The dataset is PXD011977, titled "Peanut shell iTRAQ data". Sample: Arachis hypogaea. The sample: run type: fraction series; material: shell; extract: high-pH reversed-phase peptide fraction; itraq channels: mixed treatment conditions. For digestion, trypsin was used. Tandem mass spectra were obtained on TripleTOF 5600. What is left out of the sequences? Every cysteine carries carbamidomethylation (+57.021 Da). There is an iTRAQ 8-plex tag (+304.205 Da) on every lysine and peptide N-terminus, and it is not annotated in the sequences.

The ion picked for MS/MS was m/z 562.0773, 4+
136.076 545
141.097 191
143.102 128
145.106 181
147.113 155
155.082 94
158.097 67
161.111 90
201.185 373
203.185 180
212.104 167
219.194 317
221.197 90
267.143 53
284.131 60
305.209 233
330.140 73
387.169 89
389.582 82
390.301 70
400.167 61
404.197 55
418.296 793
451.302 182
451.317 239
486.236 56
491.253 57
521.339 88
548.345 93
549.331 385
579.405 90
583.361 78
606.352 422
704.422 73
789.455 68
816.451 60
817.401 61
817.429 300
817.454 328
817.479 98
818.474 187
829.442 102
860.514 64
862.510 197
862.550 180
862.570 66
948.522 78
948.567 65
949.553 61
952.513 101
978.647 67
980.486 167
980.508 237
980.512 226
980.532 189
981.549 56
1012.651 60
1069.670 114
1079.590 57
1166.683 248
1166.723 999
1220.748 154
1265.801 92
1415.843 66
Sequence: IMGPNYVPGEKK - 99%
Mods: only the fixed ones; Explained intensity: 47%; Cleavages seen: 9 of 11; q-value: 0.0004; Stretches of unproven order: P4-N5, E10-K11
Interpreted peaks:
| m/z | ion |
|---|---|
| 1166.723 | y5 |
| 418.296 | b1 |
| 136.076 | Imm-Y |
| 606.352 | b3 |
| 549.331 | b2 |
| 817.454 | b5 |
| 451.317 | y1 |
| 305.209 | intact tag |
| 980.512 | b6 |
| 1069.670 | y4 |
| 952.513 | a6 |
| 155.082 | int GP |
| 1265.801 | y6 |
| 521.339 | a2 |
| 389.582 | y5^3+ |
| 390.301 | a1 |
| 789.455 | a5 |
| 1012.651 | y3 |
| 1079.590 | b7 |